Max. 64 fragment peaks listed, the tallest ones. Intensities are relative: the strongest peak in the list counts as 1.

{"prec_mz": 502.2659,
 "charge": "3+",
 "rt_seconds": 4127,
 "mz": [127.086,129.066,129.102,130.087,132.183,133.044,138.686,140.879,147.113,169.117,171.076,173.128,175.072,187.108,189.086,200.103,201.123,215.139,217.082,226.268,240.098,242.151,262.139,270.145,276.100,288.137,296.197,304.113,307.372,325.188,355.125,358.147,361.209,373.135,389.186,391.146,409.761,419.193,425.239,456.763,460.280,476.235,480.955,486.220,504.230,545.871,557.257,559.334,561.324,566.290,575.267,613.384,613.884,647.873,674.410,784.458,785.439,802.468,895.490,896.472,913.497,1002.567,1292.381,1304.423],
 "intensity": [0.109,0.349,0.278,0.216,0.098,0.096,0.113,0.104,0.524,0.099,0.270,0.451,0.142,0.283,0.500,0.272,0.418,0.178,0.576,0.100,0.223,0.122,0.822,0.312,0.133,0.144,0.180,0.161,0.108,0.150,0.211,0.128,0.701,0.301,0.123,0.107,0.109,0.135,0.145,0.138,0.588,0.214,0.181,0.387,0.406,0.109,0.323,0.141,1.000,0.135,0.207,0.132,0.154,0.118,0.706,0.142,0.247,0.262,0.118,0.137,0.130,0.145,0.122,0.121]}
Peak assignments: y1-H2O 129.102, y1-NH3 130.087, y1 147.113, int. SL-CO 173.128, int. SS 175.072, a2 189.086, int. AQ 200.103, int. SL 201.123, int. LT 215.139, b2 217.082, int. QL 242.151, y2 262.139, b3 304.113, y3 361.209, b4-H2O 373.135, b4 391.146, y8-H2O 2+ 456.763, y4 460.280, a5 476.235, b5-H2O 486.220, b5 504.230, b6-H2O 557.257, y5 561.324, b6 575.267, y6 674.410, y7-H2O 784.458, y7-NH3 785.439, y7 802.468, y8-NH3 913.497
Proposed sequence: TDSSLAQQLTVVDK (confidence 0.99)
Modifications: none | Formula: C63H109N17O25 | Mass error: -1.4 ppm | Matched intensity: 66% | Bonds covered: 12 of 13 | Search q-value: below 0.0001 | Protein's organism: Trichoplusia ni

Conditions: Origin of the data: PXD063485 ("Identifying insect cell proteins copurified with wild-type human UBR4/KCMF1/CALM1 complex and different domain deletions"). The biological material was derived from Trichoplusia ni. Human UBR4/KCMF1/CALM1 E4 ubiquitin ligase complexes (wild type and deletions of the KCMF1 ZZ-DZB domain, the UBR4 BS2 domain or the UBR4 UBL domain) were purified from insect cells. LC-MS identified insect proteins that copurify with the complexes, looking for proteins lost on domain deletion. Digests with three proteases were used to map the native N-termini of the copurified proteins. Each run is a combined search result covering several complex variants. The proteins were cleaved with trypsin. Precursors were fragmented using HCD; instrument: Orbitrap Exploris 480.